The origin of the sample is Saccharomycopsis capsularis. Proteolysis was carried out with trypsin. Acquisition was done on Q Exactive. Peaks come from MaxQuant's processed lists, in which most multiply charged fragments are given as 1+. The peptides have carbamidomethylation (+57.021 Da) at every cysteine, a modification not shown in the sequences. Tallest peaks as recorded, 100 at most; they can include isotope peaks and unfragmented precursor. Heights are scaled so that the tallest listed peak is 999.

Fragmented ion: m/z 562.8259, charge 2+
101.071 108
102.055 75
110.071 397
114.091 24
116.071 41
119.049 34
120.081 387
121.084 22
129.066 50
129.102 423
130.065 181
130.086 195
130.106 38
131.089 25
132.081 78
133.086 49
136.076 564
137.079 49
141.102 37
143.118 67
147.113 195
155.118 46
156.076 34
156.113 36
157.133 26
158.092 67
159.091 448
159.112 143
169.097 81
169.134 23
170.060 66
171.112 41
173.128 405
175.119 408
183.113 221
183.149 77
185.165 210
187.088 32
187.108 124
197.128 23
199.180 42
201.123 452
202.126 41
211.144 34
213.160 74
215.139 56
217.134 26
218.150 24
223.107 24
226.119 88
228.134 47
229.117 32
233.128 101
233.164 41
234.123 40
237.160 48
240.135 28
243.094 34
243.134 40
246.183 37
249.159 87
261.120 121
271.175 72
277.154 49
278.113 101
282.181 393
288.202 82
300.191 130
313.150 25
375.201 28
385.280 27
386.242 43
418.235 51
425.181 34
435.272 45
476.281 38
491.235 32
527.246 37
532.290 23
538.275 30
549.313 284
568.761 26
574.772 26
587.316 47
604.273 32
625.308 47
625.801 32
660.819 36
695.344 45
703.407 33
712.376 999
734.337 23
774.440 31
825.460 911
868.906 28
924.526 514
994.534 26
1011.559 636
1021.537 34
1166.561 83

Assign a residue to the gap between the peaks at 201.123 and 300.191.
Measured gap 99.068 versus residue mass 99.068: a match to valine (V).

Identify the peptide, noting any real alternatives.
1. ISVLYNFLR, confident, 99%

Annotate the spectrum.
- 712.376: y5
- 825.460: y6
- 1011.559: y8
- 136.076: immonium Y
- 924.526: y7
- 201.123: b2
- 175.119: y1
- 173.128: a2
- 282.181: b3-H2O
- 120.081: immonium F
- 549.313: y4
- 183.113: b2-H2O
- 185.165: internal VL-CO
- 159.112: internal SV-CO
- 300.191: b3
- 187.108: internal SV
- 278.113: internal YN
- 249.159: internal LY-CO
- 288.202: y2
- 169.097: internal SV-H2O
- 213.160: internal VL
- 271.175: y2-NH3
- 158.092: y1-NH3
- 277.154: internal LY
- 137.079: immonium Y isotope
- 695.344: y5-NH3
- 435.272: y3
- 202.126: b2 isotope
- 425.181: internal YNF
- 375.201: internal NFL
- 994.534: y8-NH3
- 532.290: y4-NH3
- 121.084: immonium F isotope